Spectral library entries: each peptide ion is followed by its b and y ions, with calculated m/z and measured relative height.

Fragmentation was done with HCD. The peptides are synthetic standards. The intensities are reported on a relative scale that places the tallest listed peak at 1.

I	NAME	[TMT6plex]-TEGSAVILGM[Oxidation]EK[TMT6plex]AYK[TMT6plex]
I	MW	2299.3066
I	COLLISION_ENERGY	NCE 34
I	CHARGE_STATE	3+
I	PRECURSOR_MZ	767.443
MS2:
- 774.419 = 1.000 [b6]
- 376.276 = 0.800 [y1]
- 484.321 = 0.600 [y4 2+]
- 610.376 = 0.600 [y3]
- 887.504 = 0.600 [b7]
- 331.218 = 0.400 [b1]
- 460.260 = 0.400 [b2]
- 539.339 = 0.400 [y2]
- 675.351 = 0.400 [b5]
- 548.842 = 0.200 [y5 2+]
- 1000.588 = 0.200 [b8]
//

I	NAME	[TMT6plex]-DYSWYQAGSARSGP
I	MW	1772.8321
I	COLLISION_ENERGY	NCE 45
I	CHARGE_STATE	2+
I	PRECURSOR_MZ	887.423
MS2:
- 345.197 = 1.000 [b1]
- 595.292 = 0.560 [b3]
- 508.260 = 0.320 [b2]
- 781.372 = 0.320 [b4]
- 116.071 = 0.270 [y1]
- 173.092 = 0.170 [y2]
- 944.435 = 0.120 [b5]
- 702.353 = 0.080 [y8]
- 993.475 = 0.070 [y10]
- 416.225 = 0.060 [y4]
- 631.316 = 0.060 [y7]
- 1429.650 = 0.060 [y13]
- 260.124 = 0.050 [y3]
- 487.262 = 0.050 [y5]
- 1072.494 = 0.050 [b6]
- 830.411 = 0.040 [y9]
- 1179.554 = 0.030 [y11]
- 1266.586 = 0.030 [y12]
- 574.294 = 0.020 [y6]
- 1143.531 = 0.020 [b7]
//

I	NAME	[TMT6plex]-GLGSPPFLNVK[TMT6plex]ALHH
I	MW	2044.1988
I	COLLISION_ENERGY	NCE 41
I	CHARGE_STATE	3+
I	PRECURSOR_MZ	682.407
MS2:
- 544.329 = 1.000 [b4]
- 156.077 = 0.910 [y1]
- 784.982 = 0.330 [b11 2+]
- 457.297 = 0.230 [b3]
- 820.500 = 0.210 [b12 2+]
- 885.503 = 0.200 [b7]
- 287.192 = 0.110 [b1]
- 293.136 = 0.110 [y2]
- 400.276 = 0.110 [b2]
- 877.042 = 0.080 [b13 2+]
- 1112.630 = 0.080 [b9]
- 834.515 = 0.050 [y5]
- 998.587 = 0.050 [b8]
- 641.382 = 0.030 [b5]
- 1047.626 = 0.030 [y7]
- 1211.699 = 0.030 [b10]
- 477.257 = 0.020 [y4]
//

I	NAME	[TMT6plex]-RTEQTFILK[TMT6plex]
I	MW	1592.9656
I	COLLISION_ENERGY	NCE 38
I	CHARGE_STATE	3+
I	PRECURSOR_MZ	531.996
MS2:
- 489.360 = 1.000 [y2]
- 376.276 = 0.594 [y1]
- 496.772 = 0.562 [b6 2+]
- 602.444 = 0.438 [y3]
- 553.314 = 0.312 [b7 2+]
- 423.238 = 0.250 [b5 2+]
- 308.684 = 0.156 [b3 2+]
- 749.512 = 0.156 [y4]
- 992.536 = 0.125 [b6]
- 372.714 = 0.094 [b4 2+]
- 609.856 = 0.094 [b8 2+]
- 845.468 = 0.094 [b5]
- 616.362 = 0.062 [b3]
- 850.560 = 0.062 [y5]
- 1105.620 = 0.062 [b7]
- 193.639 = 0.031 [b1 2+]
- 744.420 = 0.031 [b4]
- 1218.704 = 0.031 [b8]
//

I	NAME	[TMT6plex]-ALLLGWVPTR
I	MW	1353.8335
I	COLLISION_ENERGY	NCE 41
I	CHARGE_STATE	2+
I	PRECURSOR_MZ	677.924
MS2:
- 697.481 = 1.000 [b5]
- 301.207 = 0.710 [b1]
- 414.291 = 0.710 [b2]
- 527.375 = 0.660 [b3]
- 175.119 = 0.530 [y1]
- 373.219 = 0.410 [y3]
- 640.460 = 0.360 [b4]
- 883.560 = 0.310 [b6]
- 715.389 = 0.290 [y6]
- 828.473 = 0.290 [y7]
- 941.557 = 0.250 [y8]
- 1054.641 = 0.240 [y9]
- 982.629 = 0.130 [b7]
- 472.288 = 0.110 [y4]
- 658.367 = 0.070 [y5]
- 276.167 = 0.030 [y2]
- 358.198 = 0.020 [y6 2+]
- 471.282 = 0.010 [y8 2+]
//

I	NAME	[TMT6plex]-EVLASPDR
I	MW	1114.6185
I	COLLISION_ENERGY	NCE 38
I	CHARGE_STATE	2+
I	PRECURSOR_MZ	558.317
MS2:
- 175.119 = 1.000 [y1]
- 642.402 = 0.370 [b4]
- 359.213 = 0.360 [b1]
- 571.365 = 0.350 [b3]
- 458.281 = 0.310 [b2]
- 729.434 = 0.310 [b5]
- 757.420 = 0.190 [y7]
- 941.514 = 0.170 [b7]
- 658.352 = 0.130 [y6]
- 545.268 = 0.090 [y5]
- 387.199 = 0.080 [y3]
- 474.231 = 0.060 [y4]
- 290.146 = 0.010 [y2]
//

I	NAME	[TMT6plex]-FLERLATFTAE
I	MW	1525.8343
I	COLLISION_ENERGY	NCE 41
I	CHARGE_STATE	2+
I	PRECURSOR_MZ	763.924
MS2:
- 377.239 = 1.000 [b1]
- 148.060 = 0.869 [y1]
- 619.365 = 0.836 [b3]
- 490.323 = 0.771 [b2]
- 219.098 = 0.656 [y2]
- 654.879 = 0.426 [b9 2+]
- 908.484 = 0.328 [y8]
- 604.355 = 0.295 [b8 2+]
- 530.821 = 0.262 [b7 2+]
- 1150.610 = 0.229 [y10]
- 480.297 = 0.213 [b6 2+]
- 690.398 = 0.180 [b10 2+]
- 320.145 = 0.164 [y3]
- 775.466 = 0.164 [b4]
- 444.779 = 0.098 [b5 2+]
- 888.550 = 0.098 [b5]
//

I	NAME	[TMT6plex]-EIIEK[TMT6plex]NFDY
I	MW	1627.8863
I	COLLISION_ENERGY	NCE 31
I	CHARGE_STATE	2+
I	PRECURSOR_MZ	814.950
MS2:
- 724.414 = 1.000 [b8 2+]
- 359.213 = 0.170 [b1]
- 472.297 = 0.140 [b2]
- 593.366 = 0.140 [b6 2+]
- 666.900 = 0.130 [b7 2+]
- 714.424 = 0.130 [b4]
- 1157.604 = 0.120 [y7]
- 1270.688 = 0.110 [y8]
- 585.381 = 0.100 [b3]
- 915.477 = 0.100 [y5]
- 1044.520 = 0.100 [y6]
- 536.344 = 0.080 [b5 2+]
//

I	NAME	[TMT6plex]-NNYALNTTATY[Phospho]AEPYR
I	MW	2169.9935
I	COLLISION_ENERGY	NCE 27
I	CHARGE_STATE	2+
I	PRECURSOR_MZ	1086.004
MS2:
- 435.235 = 1.000 [y3]
- 621.319 = 0.490 [b3]
- 692.357 = 0.490 [b4]
- 805.441 = 0.450 [b5]
- 175.119 = 0.370 [y1]
- 458.256 = 0.330 [b2]
- 344.213 = 0.300 [b1]
- 1366.568 = 0.290 [y11]
- 1736.773 = 0.270 [b13]
- 919.484 = 0.230 [b6]
- 1479.652 = 0.230 [y12]
- 1121.579 = 0.220 [b8]
- 1252.525 = 0.220 [y10]
- 1050.429 = 0.210 [y8]
- 1151.477 = 0.200 [y9]
- 1550.689 = 0.170 [y13]
- 1020.531 = 0.120 [b7]
- 1192.616 = 0.120 [b9]
- 564.278 = 0.110 [y4]
- 878.344 = 0.110 [y6]
- 979.392 = 0.100 [y7]
- 1607.730 = 0.090 [b12]
- 635.315 = 0.080 [y5]
- 1293.664 = 0.080 [b10]
//

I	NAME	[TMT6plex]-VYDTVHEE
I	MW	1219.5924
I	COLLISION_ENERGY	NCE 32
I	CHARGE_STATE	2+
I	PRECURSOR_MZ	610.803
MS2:
- 807.445 = 1.000 [b5]
- 708.377 = 0.470 [b4]
- 472.756 = 0.350 [b6 2+]
- 414.162 = 0.300 [y3]
- 607.329 = 0.250 [b3]
- 537.277 = 0.210 [b7 2+]
- 944.504 = 0.060 [b6]
- 329.239 = 0.050 [b1]
- 614.278 = 0.040 [y5]
- 277.103 = 0.030 [y2]
- 492.302 = 0.020 [b2]
- 513.230 = 0.020 [y4]
//